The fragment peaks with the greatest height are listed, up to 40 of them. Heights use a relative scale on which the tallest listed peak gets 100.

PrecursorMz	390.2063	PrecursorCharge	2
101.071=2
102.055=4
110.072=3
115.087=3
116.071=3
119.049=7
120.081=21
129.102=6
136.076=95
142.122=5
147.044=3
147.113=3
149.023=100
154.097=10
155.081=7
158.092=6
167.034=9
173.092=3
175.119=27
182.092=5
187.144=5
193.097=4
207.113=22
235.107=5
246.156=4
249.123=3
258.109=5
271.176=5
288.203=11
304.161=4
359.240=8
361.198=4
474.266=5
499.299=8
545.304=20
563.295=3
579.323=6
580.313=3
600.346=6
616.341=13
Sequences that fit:
* YAAGEIR [firm]
Modifications: none; Monoisotopic mass: 778.3974 Da; Backbone bonds with an ion: 5 of 6; From protein: CO2 hydration protein (chpX, Q8VPV3); Species: Synechococcus elongatus; Measured neutral mass: 778.398 Da; Order taken from the database: G4-E5
Matched peaks: immonium Y at 136.08, y1 at 175.12, a2 at 207.11, y5 at 545.30, y6 at 616.34, y2 at 288.20, y1-17 at 158.09, y4 at 474.27, b2 at 235.11, y2-17 at 271.18, internal AGE at 258.11, immonium E at 102.06

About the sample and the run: Source species: Synechococcus elongatus PCC 7942 = FACHB-805. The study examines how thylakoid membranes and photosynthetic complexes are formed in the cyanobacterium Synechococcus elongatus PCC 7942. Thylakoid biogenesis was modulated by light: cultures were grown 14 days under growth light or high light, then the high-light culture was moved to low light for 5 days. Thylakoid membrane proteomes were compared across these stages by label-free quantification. Isolated thylakoid membranes digested in-solution with trypsin (Rapigest, ammonium bicarbonate), C18 StageTip desalting; nanoLC-MS/MS on a Q Exactive in data-dependent top-10 mode; label-free quantification in Progenesis QI. Experimental condition: strain: PCC 7942; material: isolated thylakoid membranes; genotype: wild type; medium: BG11; treatment: growth light (40 µmol photons m-2 s-1); time: 14 days. Digested with trypsin. For these measurements the instrument was Q Exactive.